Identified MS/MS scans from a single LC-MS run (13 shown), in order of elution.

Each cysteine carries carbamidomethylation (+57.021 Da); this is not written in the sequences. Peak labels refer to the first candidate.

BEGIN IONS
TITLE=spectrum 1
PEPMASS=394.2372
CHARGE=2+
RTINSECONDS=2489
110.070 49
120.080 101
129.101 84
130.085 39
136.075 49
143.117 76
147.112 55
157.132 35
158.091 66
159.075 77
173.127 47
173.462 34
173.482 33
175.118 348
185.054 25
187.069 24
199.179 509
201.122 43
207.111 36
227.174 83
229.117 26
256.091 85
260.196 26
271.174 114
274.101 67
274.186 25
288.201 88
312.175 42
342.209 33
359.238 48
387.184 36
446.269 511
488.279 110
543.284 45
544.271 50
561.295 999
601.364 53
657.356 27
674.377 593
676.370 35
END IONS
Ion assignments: 175.118 [y1 +R]; 288.201 [y2 +L]; 359.238 [y3 +A]; 446.269 [y4 +S]; 561.295 [y5 +D]; 674.377 [y6 +L]; 227.174 [b2 +IL]; 158.091 [y1-17]; 271.174 [y2-17]; 342.209 [y3-17]; 543.284 [y5-18]; 544.271 [y5-17]; 657.356 [y6-17]; 199.179 [a2]; 159.075 [internal SA]; 201.122 [internal LD-28]; 229.117 [internal LD]; 256.091 [internal DSA-18]; 274.101 [internal DSA]; 387.184 [internal LDSA]
Hits:
#1 ILDSALR	98%
Formula: C34H62N10O11 | Residues the ladder does not order: none

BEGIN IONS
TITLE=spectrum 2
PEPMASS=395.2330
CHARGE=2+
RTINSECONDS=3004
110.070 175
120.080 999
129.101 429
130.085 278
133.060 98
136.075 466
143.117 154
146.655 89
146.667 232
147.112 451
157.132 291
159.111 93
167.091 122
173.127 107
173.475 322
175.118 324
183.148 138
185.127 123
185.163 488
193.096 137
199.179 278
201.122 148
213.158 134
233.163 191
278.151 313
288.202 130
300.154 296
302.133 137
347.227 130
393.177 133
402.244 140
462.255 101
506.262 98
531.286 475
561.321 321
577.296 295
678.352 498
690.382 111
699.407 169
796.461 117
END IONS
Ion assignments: 147.112 [y1 +K]; 278.151 [y2 +M]; 393.177 [y3 +D]; 506.262 [y4 +L]; 577.296 [y5 +A]; 690.382 [y6 +L]; 213.158 [b2 +VL]; 129.101 [y1-18]; 130.085 [y1-17]; 185.163 [a2]; 300.154 [internal ALD]
Hits:
#1 VLALDMK	90%
Formula: C35H64N8O10S | Residues the ladder does not order: none

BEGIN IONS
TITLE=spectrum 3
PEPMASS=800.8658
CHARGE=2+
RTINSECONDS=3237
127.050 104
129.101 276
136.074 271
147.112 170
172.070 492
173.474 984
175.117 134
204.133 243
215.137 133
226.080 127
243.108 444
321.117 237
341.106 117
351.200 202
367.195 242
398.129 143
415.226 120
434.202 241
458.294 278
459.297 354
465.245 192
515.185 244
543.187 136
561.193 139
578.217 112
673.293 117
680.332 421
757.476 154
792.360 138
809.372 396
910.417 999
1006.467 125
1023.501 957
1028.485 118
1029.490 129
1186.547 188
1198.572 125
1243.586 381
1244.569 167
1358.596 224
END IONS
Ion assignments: 147.112 [y1 +K]; 204.133 [y2 +G]; 351.200 [y3 +F]; 465.245 [y4 +N]; 680.332 [y6 +SQ]; 809.372 [y7 +E]; 910.417 [y8 +T]; 1023.501 [y9 +L]; 1243.586 [y11 +GY]; 172.070 [b2 +GN]; 243.108 [b3 +A]; 578.217 [b6 +DGY]; 129.101 [y1-18]; 1006.467 [y9-17]; 226.080 [b3-17]; 341.106 [b4-17]; 398.129 [b5-17]; 561.193 [b6-17]; 673.293 [b7-18]; 215.137 [internal LT]; 136.074 [imm(Y)]
Hits:
#1 GNADGYLTESQNFGK	99%
Formula: C68H101N19O26 | Source protein: Trifunctional enzyme subunit alpha, mitochondrial (ROHU_016345, A0A498NKM0) | Residues the ladder does not order: G1-N2, G5-Y6, S10-Q11

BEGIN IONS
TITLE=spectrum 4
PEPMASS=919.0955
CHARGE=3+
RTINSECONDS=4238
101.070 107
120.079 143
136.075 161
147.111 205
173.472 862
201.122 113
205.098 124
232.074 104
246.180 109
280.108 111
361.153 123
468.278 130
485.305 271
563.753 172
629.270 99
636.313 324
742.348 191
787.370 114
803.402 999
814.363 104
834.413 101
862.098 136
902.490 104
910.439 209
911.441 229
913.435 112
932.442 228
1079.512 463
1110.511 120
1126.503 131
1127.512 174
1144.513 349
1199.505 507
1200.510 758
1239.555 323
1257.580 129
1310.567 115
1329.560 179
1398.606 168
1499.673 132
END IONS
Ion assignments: 147.111 [y1 +K]; 246.180 [y2 +V]; 803.402 [y7]; 932.442 [y8 +E]; 1079.512 [y9 +F]; 1239.555 [y10 +C]; 1310.567 [y11 +A]; 629.270 [b5]; 742.348 [b6 +L]; 1144.513 [b10]; 1257.580 [b11 +I]; 910.439 [b8-18]; 1126.503 [b10-18]; 1127.512 [b10-17]; 563.753 [b10-18^2+]; 1499.673 [b14-17]; 201.122 [internal LS]; 232.074 [internal AC]; 101.070 [imm(Q)]; 120.079 [imm(F)]; 136.075 [imm(Y)]; 911.441 [b8-18 M+1]
Hits:
#1 AYHEQLSVSEITSACFEPSNQMVK	90%
Formula: C118H183N31O41S2 | Residues the ladder does not order: A1-Q5, S7-E10, T12-S13, P18-M22

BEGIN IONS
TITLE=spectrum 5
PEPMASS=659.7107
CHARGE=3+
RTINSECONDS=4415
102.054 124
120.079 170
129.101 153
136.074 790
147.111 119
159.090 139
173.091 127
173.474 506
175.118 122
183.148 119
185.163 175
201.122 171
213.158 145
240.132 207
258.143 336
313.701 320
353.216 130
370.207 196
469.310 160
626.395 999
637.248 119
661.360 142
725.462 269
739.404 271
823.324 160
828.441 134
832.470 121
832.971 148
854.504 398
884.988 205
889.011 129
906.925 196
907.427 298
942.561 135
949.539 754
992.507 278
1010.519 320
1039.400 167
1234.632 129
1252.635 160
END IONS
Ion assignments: 175.118 [y1 +R]; 626.395 [y5]; 313.701 [y5^2+]; 725.462 [y6 +V]; 854.504 [y7 +E]; 832.470 [y14^2+]; 889.011 [y15^2+ +I]; 1010.519 [b9]; 1252.635 [b11 +IE]; 992.507 [b9-18]; 1234.632 [b11-18]; 102.054 [a1]; 173.091 [a2]; 832.971 [y14^2+ M+1]
Hits:
#1 EAIIRPTDNIEVPQLIR	90%
Formula: C87H149N25O27 | Source protein: Translocation protein SEC63 homolog (ROHU_027265, A0A498M794) | Residues the ladder does not order: E1-A2, I4-N9, P13-I16

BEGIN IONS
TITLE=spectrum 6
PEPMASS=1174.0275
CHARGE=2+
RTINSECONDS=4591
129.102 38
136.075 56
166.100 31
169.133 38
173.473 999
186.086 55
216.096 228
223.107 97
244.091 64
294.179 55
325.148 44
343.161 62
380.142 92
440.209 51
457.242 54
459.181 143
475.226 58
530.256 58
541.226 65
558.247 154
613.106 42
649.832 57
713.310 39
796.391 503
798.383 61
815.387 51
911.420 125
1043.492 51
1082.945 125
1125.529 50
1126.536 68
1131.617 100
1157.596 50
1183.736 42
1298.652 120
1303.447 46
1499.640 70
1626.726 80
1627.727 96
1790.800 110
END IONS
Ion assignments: 294.179 [y2 +FK]; 457.242 [y3 +Y]; 796.391 [y6 +PNQ]; 911.420 [y7 +D]; 1626.726 [y14]; 216.096 [b2 +SQ]; 459.181 [b4 +EN]; 558.247 [b5 +V]; 129.102 [y1-18]; 541.226 [b5-17]; 530.256 [a5]; 244.091 [internal GAD]; 325.148 [internal ENV-18]; 343.161 [internal ENV]; 440.209 [internal LDPN]; 136.075 [imm(Y)]; 1627.727 [y14 M+1]
Hits:
#1 SQENVYGADEETLDPNQYFK	90%
Formula: C102H147N25O39 | Source protein: Lysine--tRNA ligase (H4Q32_000966, A0ABQ8MH29) | Residues the ladder does not order: S1-Q2, E3-N4, G7-L13, P15-Q17, F19-K20

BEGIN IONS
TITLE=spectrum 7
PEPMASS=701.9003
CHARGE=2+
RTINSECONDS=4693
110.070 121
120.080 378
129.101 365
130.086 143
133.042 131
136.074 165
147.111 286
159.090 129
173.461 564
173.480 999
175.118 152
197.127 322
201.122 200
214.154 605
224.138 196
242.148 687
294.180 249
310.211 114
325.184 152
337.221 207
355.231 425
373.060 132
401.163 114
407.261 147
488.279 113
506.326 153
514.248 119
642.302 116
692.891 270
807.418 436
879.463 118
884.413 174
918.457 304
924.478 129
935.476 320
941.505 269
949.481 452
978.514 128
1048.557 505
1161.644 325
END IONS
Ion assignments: 147.111 [y1 +K]; 294.180 [y2 +F]; 407.261 [y3 +I]; 506.326 [y4 +V]; 807.418 [y7 +GDE]; 935.476 [y8 +Q]; 1048.557 [y9 +I]; 1161.644 [y10 +I]; 242.148 [b2 +QL]; 355.231 [b3 +I]; 129.101 [y1-18]; 130.086 [y1-17]; 918.457 [y8-17]; 224.138 [b2-18]; 337.221 [b3-18]; 978.514 [b9-18]; 214.154 [a2]; 692.891 [p-18^2+]; 401.163 [internal GDEV]; 120.080 [imm(F)]
Hits:
#1 QLIIQGDEVIFK	99%
Formula: C65H107N15O19 | Residues the ladder does not order: Q1-L2, G6-E8

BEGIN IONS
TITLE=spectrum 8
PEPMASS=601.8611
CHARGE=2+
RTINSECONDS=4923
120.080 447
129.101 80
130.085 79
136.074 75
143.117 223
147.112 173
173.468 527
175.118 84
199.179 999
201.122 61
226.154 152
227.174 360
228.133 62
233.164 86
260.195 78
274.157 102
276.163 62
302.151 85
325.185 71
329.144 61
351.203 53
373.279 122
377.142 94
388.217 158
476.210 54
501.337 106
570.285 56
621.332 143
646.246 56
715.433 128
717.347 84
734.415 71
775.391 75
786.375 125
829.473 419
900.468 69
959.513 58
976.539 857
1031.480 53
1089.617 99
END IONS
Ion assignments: 147.112 [y1 +K]; 260.195 [y2 +L]; 373.279 [y3 +L]; 501.337 [y4 +Q]; 715.433 [y6 +DV]; 829.473 [y7 +N]; 976.539 [y8 +F]; 1089.617 [y9 +L]; 227.174 [b2 +LL]; 129.101 [y1-18]; 130.085 [y1-17]; 959.513 [y8-17]; 199.179 [a2]; 228.133 [internal VQ]; 329.144 [internal NDV]; 377.142 [internal FND]; 476.210 [internal FNDV]; 120.080 [imm(F)]
Hits:
#1 LLFNDVQLLK	99%
Formula: C57H95N13O15 | Residues the ladder does not order: D5-V6

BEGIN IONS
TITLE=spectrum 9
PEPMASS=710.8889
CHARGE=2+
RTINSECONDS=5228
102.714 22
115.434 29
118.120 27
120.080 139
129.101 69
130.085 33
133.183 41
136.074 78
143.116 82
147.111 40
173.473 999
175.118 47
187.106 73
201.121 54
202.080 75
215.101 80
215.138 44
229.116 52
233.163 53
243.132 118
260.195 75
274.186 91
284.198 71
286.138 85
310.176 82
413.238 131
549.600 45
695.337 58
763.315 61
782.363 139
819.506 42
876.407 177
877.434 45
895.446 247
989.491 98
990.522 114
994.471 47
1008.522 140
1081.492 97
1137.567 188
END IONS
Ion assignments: 147.111 [y1 +K]; 310.176 [y2 +Y]; 695.337 [y6]; 782.363 [y7 +S]; 895.446 [y8 +I]; 1008.522 [y9 +I]; 1137.567 [y10 +E]; 284.198 [b3 +GLI]; 413.238 [b4 +E]; 129.101 [y1-18]; 130.085 [y1-17]; 877.434 [y8-18]; 990.522 [y9-18]; 143.116 [a2]; 136.074 [imm(Y)]
Hits:
#1 GLIEIISNAAEYK	99%
Formula: C64H105N15O21 | Source protein: U5 small nuclear ribonucleoprotein 200 kDa helicase (H4Q32_007188, A0ABQ8MGX1) | Residues the ladder does not order: G1-I3, N8-E11

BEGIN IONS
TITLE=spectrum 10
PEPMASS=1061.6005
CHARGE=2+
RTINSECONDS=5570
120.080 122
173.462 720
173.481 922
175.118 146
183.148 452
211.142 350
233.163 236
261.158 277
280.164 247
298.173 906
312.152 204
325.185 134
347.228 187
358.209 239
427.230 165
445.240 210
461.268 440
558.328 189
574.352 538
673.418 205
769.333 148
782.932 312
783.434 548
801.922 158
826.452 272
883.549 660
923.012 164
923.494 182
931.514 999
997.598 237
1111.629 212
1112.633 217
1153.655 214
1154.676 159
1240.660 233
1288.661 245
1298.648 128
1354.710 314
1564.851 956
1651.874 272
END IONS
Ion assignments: 347.228 [y3 +SIK]; 461.268 [y4 +N]; 574.352 [y5 +I]; 673.418 [y6 +V]; 883.549 [y8 +PL]; 997.598 [y9 +N]; 1111.629 [y10 +N]; 1240.660 [y11 +E]; 1354.710 [y12 +N]; 1564.851 [y14 +PI]; 782.932 [y14^2+]; 1651.874 [y15 +S]; 826.452 [y15^2+]; 931.514 [y17^2+ +PL]; 261.158 [b2 +FL]; 358.209 [b3 +P]; 558.328 [b5 +LS]; 923.012 [y17-17^2+]; 233.163 [a2]; 183.148 [internal LP-28]; 211.142 [internal LP]; 280.164 [internal PLS-18]; 298.173 [internal PLS]; 325.185 [internal PIN]; 120.080 [imm(F)]; 783.434 [y14^2+ M+1]; 1112.633 [y10 M+1]
Hits:
#1 FLPLSPINENNPLVINSIK	99%
Formula: C98H160N24O28 | Source protein: NADH-ubiquinone oxidoreductase chain 5 (ND5, V5XW03) | Residues the ladder does not order: F1-L2, P6-I7, P12-L13, S17-K19

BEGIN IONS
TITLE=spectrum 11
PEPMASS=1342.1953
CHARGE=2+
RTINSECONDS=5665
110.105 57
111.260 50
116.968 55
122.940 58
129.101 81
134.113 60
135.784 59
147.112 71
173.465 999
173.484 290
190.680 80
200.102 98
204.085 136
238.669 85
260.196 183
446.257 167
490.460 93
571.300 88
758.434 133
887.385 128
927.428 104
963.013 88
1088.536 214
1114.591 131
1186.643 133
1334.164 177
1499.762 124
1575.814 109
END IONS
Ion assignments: 147.112 [y1 +K]; 260.196 [y2 +L]; 446.257 [y4 +AD]; 758.434 [y7 +AQI]; 1114.591 [y10 +DLQ]; 571.300 [b5]; 887.385 [b8 +SND]; 129.101 [y1-18]
Hits:
#1 KLEAESNDLQEQIADLQAQIADLK	90%
Formula: C114H191N31O43 | Source protein: Myosin-11-like isoform X1 (ROHU_015601, A0A498NNZ3) | Residues the ladder does not order: K1-E5, S6-D8, L9-A14, D15-Q17, A18-I20, A21-D22

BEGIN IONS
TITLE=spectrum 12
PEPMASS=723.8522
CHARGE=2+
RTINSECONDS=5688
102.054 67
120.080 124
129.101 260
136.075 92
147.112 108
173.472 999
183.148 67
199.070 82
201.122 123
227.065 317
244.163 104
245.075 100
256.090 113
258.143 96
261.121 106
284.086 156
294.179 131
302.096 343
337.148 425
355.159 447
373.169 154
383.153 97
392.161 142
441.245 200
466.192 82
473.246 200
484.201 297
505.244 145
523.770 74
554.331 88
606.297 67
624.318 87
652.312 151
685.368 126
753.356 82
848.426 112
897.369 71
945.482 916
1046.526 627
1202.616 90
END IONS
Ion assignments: 147.112 [y1 +K]; 294.179 [y2 +F]; 441.245 [y3 +F]; 554.331 [y4 +L]; 685.368 [y5 +M]; 848.426 [y6 +Y]; 945.482 [y7 +P]; 473.246 [y7^2+]; 1046.526 [y8 +T]; 523.770 [y8^2+]; 1202.616 [y10 +GV]; 245.075 [b2 +ED]; 302.096 [b3 +G]; 129.101 [y1-18]; 227.065 [b2-18]; 284.086 [b3-18]; 383.153 [b4-18]; 484.201 [b5-18]; 102.054 [a1]; 201.122 [internal VT]; 258.143 [internal GVT]; 261.121 [internal PY]; 373.169 [internal DGVT]; 392.161 [internal PYM]; 505.244 [internal PYML]; 652.312 [internal PYMLF]; 120.080 [imm(F)]; 136.075 [imm(Y)]
Hits:
#1 EDGVTPYMLFFK	99%
Formula: C69H99N13O19S | Residues the ladder does not order: E1-D2

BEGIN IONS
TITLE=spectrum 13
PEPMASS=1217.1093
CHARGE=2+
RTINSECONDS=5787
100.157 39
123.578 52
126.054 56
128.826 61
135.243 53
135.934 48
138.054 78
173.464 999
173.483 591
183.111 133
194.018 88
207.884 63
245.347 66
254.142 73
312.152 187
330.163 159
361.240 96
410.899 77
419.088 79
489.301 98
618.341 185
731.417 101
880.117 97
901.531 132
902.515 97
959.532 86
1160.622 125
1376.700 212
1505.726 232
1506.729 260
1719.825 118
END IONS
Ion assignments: 361.240 [y3 +TLK]; 489.301 [y4 +Q]; 618.341 [y5 +E]; 731.417 [y6 +L]; 901.531 [y8 +GL]; 1160.622 [y10 +MQ]; 1376.700 [y12 +SE]; 1505.726 [y13 +E]; 330.163 [b3 +LSE]; 183.111 [b2-18]; 312.152 [b3-18]; 1506.729 [y13 M+1]
Hits:
#1 LSEVQSANVESEMQGLLEQTLK	90%
Formula: C102H173N27O39S | Source protein: Interferon-induced protein with tetratricopeptide repeats 1 (H4Q32_011002, A0ABQ8LV83) | Residues the ladder does not order: L1-E3, V4-V9, S11-E12, M13-Q14, G15-L16, T20-K22

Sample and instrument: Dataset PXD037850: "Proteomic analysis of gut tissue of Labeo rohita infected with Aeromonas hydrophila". Sample species: Labeo rohita. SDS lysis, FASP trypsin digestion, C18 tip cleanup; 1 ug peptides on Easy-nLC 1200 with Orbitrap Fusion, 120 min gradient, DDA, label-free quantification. The sample: material: intestine tissue; treatment: vehicle (PBS injection); time: 48 hours post infection. Digestion enzyme: trypsin. Recorded with HCD fragmentation (instrument: Orbitrap Fusion).